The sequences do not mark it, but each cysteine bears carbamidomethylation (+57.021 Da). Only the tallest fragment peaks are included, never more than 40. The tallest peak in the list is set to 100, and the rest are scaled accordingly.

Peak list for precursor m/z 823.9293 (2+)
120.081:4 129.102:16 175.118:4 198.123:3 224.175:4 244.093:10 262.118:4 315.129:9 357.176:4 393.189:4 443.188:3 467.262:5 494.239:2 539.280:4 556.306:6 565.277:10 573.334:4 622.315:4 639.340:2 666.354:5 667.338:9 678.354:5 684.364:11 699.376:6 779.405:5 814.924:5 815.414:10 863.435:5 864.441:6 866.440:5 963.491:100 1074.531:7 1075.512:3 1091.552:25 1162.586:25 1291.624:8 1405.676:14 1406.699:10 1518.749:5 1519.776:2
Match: KLNEAQPSTIATSMR
Est. probability: 99%
PTMs: none
Monoisotopic mass: 1645.8458 Da
Share of listed intensity explained: 81%
Bonds covered: 13 of 14
From protein: Eukaryotic translation initiation factor 6 (EIF6, P56537)
Protein positions: 223-237
Organism: Homo sapiens
Observed mass: 1645.844 Da
Residues whose order the peaks leave open: S13-M14
Fragment matches: 175.118: y1, 393.189: y3, 494.239: y4, 565.277: y5, 678.354: y6, 779.405: y7, 866.440: y8, 963.491: y9, 1091.552: y10, 1162.586: y11, 1291.624: y12, 1405.676: y13, 1518.749: y14, 556.306: b5, 684.364: b6, 1074.531: y10-NH3, 224.175: b2-H2O, 467.262: b4-H2O, 539.280: b5-NH3, 666.354: b6-H2O, 667.338: b6-NH3, 814.924: precursor-H2O^2, 815.414: precursor-NH3^2, 244.093: NE internal, 315.129: NEA internal, 357.176: LNE internal, 443.188: NEAQ internal

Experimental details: Taxon: Homo sapiens. Precursor fragmentation: HCD.